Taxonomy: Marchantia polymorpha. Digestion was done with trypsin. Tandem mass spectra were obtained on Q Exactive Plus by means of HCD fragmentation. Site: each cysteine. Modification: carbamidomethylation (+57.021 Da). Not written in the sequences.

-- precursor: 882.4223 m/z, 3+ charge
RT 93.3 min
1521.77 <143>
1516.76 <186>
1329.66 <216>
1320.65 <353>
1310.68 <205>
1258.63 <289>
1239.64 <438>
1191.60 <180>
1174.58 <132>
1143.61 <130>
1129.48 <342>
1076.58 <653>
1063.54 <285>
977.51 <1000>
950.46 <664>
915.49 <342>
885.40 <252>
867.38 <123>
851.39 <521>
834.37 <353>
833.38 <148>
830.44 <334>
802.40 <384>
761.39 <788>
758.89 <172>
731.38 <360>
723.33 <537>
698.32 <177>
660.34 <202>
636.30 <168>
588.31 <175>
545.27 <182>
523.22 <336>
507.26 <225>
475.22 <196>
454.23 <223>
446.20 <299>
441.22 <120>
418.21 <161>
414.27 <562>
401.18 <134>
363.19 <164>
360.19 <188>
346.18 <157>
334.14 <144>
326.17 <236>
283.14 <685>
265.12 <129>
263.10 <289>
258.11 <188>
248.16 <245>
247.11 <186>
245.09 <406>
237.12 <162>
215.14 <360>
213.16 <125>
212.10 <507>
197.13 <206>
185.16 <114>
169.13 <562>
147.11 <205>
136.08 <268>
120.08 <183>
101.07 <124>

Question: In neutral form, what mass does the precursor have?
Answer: 2644.245 Da, from (m/z − 1.00728) × 3.

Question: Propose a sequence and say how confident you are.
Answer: YTLSYQEPM[Oxidation]PVEQLVQSLCDTK - near certain, 99%

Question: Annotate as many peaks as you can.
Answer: 101.07 Imm-Q; 136.08 Imm-Y; 147.11 y1; 237.12 a2; 247.11 b2-H2O; 248.16 y2; 265.12 b2; 326.17 int PVE; 360.19 b3-H2O; 363.19 y3; 441.22 int PM[Oxidation]PV; 454.23 int PVEQ; 523.22 y4; 636.30 y5; 698.32 int PM[Oxidation]PVEQ; 723.33 y6; 758.89 y13^2; 833.38 y7-H2O; 834.37 y7-NH3; 851.39 y7; 867.38 b7-H2O; 885.40 b7; 950.46 y8; 1063.54 y9; 1129.48 b9; 1174.58 y10-NH3; 1191.60 y10; 1320.65 y11; 1516.76 y13
Likely interfering peptide: FDATADDLIDVIEGNR, charge 2, m/z 882.43; its peaks: 263.10 b2; 334.14 b3; 346.18 y3; 475.22 y4; 588.31 y5; 802.40 y7; 915.49 y8; 1258.63 y11; 1329.66 y12